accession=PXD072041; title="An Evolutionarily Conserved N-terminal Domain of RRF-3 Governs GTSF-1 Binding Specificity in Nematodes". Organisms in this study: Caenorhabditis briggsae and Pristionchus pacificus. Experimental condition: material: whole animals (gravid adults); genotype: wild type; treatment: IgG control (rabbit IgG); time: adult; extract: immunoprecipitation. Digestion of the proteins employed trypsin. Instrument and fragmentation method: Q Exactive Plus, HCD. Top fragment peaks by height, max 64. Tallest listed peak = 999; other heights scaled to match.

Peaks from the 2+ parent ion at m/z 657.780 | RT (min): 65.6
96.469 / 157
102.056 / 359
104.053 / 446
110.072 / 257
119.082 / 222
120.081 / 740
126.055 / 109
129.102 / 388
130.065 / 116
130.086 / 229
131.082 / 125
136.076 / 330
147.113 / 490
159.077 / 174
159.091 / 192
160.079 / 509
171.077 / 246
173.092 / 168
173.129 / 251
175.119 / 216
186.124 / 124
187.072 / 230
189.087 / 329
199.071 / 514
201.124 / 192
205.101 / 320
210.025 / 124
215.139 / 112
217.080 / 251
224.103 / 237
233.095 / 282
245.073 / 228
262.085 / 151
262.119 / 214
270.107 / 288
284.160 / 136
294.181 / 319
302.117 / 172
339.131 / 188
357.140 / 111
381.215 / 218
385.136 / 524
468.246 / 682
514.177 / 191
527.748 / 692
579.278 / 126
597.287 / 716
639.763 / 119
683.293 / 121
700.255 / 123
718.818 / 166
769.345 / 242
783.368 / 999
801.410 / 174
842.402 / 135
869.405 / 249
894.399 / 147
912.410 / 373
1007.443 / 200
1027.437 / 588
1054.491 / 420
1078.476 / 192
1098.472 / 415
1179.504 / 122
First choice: ESADEWESSFK - 99%
Chemical formula: C57H79N13O23 | Calculated monoisotopic mass: 1313.5412 Da | Cleavages seen: 9 of 10 | Neutral mass: 1313.545 Da
What each peak is: {"102.06": "a1+", "120.08": "imm F", "129.10": "y1-H2O+", "130.09": "y1-NH3+", "131.08": "internal-SA-CO", "147.11": "y1+", "159.08": "internal-SA", "159.09": "imm W", "187.07": "internal-AD", "189.09": "a2+", "199.07": "b2-H2O+", "217.08": "b2+", "270.11": "b3-H2O+", "294.18": "y2+", "381.22": "y3+", "385.14": "b4-H2O+", "468.25": "y4+", "514.18": "b5-H2O+", "579.28": "y5-H2O+", "597.29": "y5+", "700.26": "b6-H2O+", "783.37": "y6+", "894.40": "y7-H2O+", "912.41": "y7+", "1027.44": "y8+", "1098.47": "y9+"}